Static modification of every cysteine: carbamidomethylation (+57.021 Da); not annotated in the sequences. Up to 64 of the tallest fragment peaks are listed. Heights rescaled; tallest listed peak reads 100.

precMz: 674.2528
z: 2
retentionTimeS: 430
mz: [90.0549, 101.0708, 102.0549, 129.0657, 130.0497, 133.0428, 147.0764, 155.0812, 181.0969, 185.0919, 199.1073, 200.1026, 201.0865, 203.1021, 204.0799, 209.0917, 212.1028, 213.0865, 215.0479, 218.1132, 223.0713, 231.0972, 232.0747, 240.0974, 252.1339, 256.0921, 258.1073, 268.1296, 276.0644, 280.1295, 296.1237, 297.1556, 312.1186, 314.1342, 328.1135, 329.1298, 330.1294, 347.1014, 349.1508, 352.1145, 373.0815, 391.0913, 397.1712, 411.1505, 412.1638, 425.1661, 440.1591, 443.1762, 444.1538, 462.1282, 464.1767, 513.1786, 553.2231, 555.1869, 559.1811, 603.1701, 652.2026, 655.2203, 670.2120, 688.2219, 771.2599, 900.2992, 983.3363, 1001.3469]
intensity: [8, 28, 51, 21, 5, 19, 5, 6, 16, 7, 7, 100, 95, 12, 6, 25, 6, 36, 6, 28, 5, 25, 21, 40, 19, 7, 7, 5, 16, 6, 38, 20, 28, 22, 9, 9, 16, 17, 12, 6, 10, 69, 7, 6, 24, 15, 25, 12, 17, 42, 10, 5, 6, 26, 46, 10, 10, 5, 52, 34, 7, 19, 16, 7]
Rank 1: EPACDDPDTEQA
Probability correct: 90%
Modifications: only the fixed ones
Calculated monoisotopic mass: 1346.4932 Da
Neutral mass: 1346.491 Da
Residues the ladder does not order: E1-D6, P7-D8
Ion assignments:
- 90.0549: y1
- 101.0708: immonium Q
- 102.0549: a1
- 133.0428: immonium C(cam)
- 199.1073: a2
- 200.1026: y2-H2O
- 201.0865: y2-NH3
- 209.0917: b2-H2O
- 218.1132: y2
- 280.1295: b3-H2O
- 296.1237: internal-PDT-H2O
- 314.1342: internal-PDT
- 328.1135: internal-DDP
- 330.1294: y3-NH3
- 347.1014: internal-ACD
- 391.0913: internal-CDD
- 440.1591: b4-H2O
- 443.1762: internal-PDTE
- 444.1538: internal-PACD
- 462.1282: internal-ACDD
- 555.1869: b5-H2O
- 559.1811: internal-PACDD
- 670.2120: b6-H2O
- 688.2219: b6
- 900.2992: b8
- 983.3363: b9-H2O
- 1001.3469: b9

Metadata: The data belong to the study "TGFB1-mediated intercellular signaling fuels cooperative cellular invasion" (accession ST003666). Sample organism: Homo sapiens. The sample: material: conditioned medium; strain: leader subpopulation. The peptides result from digestion with trypsin. MS/MS on Thermo Orbitrap Fusion Lumos Tribrid, fragmentation by HCD.